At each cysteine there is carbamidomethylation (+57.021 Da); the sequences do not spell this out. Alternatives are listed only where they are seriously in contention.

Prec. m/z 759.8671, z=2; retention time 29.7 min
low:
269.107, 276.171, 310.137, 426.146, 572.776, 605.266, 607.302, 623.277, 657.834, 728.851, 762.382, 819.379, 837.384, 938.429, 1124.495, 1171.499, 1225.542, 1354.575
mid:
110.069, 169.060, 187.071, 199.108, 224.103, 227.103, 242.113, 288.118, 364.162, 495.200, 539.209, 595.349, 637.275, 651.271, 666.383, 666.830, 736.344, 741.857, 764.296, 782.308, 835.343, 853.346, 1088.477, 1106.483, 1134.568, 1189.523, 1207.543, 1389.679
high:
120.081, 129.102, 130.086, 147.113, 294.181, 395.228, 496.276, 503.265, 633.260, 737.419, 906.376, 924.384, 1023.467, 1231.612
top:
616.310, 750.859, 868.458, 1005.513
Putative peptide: EGTPEHMAAVTTFK (secure, 99%)
Modifications: none | Formula: C66H103N17O22S | Intensity explained: 88% | Cleavages seen: 13 of 13 | Protein match: Hemerythrin-like domain-containing protein (SMACR_01557, A0A8S8ZWT3) | Residues: 207-220 | Species: Sordaria macrospora
Marked peaks: {"imm(H)": 110.069, "imm(F)": 120.081, "y1-H2O": 129.102, "y1-NH3": 130.086, "y1": 147.113, "b2-H2O": 169.060, "b2": 187.071, "internal TP": 199.108, "internal PE": 227.103, "internal HM": 269.107, "y2-H2O": 276.171, "b3": 288.118, "y2": 294.181, "internal PEH": 364.162, "y3": 395.228, "internal PEHM": 495.200, "y4": 496.276, "y9 2+": 503.265, "y5": 595.349, "y11-H2O 2+": 607.302, "y11 2+": 616.310, "a6": 623.277, "b6-H2O": 633.260, "internal PEHMAA": 637.275, "b6": 651.271, "y12-H2O 2+": 657.834, "y6": 666.383, "y12 2+": 666.830, "y7": 737.419, "parent-H2O 2+": 750.859, "b7-H2O": 764.296, "b7": 782.308, "b8-H2O": 835.343, "b8": 853.346, "y8": 868.458, "b9-H2O": 906.376, "b9": 924.384, "y9": 1005.513, "b10": 1023.467, "b11-H2O": 1106.483, "b11": 1124.495, "y10": 1134.568, "b12-H2O": 1207.543, "b12": 1225.542, "y11": 1231.612, "y13": 1389.679}

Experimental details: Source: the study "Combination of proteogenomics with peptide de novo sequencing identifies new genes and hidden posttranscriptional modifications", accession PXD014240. The biological source of the sample is Sordaria macrospora. Sample conditions: strain: R19027 (wild type); genotype: wild type; genome: PRJNA391581; material: mycelium; time: 7 days; medium: BMM liquid medium; method: trypsin digestion, pH 8. Protein digestion was performed with trypsin.